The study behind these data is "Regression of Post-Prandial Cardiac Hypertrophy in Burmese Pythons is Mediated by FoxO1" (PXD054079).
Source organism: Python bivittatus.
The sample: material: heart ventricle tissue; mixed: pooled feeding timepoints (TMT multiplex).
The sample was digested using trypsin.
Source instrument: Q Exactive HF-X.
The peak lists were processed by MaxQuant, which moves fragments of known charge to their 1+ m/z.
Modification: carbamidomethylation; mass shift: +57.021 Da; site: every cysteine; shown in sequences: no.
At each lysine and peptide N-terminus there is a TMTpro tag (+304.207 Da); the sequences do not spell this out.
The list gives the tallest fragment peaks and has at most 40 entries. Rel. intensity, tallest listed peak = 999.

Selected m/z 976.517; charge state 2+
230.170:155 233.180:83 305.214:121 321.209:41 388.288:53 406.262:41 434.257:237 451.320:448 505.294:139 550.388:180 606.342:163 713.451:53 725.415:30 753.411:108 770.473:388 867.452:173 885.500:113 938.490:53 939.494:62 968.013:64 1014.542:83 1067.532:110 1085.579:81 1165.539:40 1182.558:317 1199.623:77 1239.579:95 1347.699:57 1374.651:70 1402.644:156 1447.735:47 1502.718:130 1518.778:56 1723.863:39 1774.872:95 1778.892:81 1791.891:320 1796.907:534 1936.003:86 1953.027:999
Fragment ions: y1 +K at 451.32 | y2 +V at 550.39 | y3 +Y at 713.45 | y4 +G at 770.47 | y5 +D at 885.50 | y6 +E at 1014.54 | y7 +A at 1085.58 | y8 +N at 1199.62 | y10 +TF at 1447.74 | y11 +A at 1518.78 | b1 +E at 434.26 | b2 +A at 505.29 | b3 +T at 606.34 | b4 +F at 753.41 | b5 +N at 867.45 | b6 +A at 938.49 | b7 +E at 1067.53 | b8 +D at 1182.56 | b9 +G at 1239.58 | b10 +Y at 1402.64 | b8-NH3 at 1165.54 | a1 at 406.26 | a4 at 725.42 | a10 at 1374.65 | cleaved tag at 305.21 | b6 13C at 939.49
Proposed peptide: EATFNAEDGYVK (0.99)
PTMs: only the fixed ones | Calculated monoisotopic mass: 1951.0184 Da | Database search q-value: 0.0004 | Source protein: Echinoderm microtubule-associated protein-like 2 (EML2, A0A9F5J061) | Location: 291-302 | Order not shown by the fragments: none